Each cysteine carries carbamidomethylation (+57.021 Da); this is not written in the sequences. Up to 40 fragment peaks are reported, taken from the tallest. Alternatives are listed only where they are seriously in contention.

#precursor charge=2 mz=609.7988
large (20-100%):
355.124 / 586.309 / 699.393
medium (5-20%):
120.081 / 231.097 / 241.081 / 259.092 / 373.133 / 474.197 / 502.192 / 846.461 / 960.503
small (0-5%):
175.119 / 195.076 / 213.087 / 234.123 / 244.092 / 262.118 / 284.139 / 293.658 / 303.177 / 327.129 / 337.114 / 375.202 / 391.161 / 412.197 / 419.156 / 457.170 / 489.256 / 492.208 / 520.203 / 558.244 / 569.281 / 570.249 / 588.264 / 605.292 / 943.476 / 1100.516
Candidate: EENFLPWQR [firm, 99%]
Molecular formula: C56H79N15O16
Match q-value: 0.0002
Species: Homo sapiens
Neutral mass: 1217.583 Da
Peak assignments: {"120.081": "immonium F", "175.119": "y1", "231.097": "a2", "234.123": "int. NF-CO", "241.081": "b2-H2O", "244.092": "int. EN", "259.092": "b2", "262.118": "int. NF", "284.139": "int. PW", "293.658": "y4++", "303.177": "y2", "355.124": "b3-H2O", "373.133": "b3", "375.202": "int. NFL", "391.161": "int. ENF", "412.197": "int. PWQ", "489.256": "y3", "492.208": "a4", "502.192": "b4-H2O", "520.203": "b4", "569.281": "y4-NH3", "586.309": "y4", "699.393": "y5", "846.461": "y6", "943.476": "y7-NH3", "960.503": "y7"}

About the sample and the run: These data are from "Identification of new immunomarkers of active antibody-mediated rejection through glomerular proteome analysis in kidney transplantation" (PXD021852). Species of origin: Homo sapiens. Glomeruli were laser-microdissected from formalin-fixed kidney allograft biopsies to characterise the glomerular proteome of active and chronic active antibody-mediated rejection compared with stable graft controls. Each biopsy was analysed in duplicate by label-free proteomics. Conditions of this sample: material: laser-microdissected glomeruli from FFPE kidney allograft biopsy. Proteolysis: trypsin. Instrument of acquisition: Orbitrap Fusion Lumos.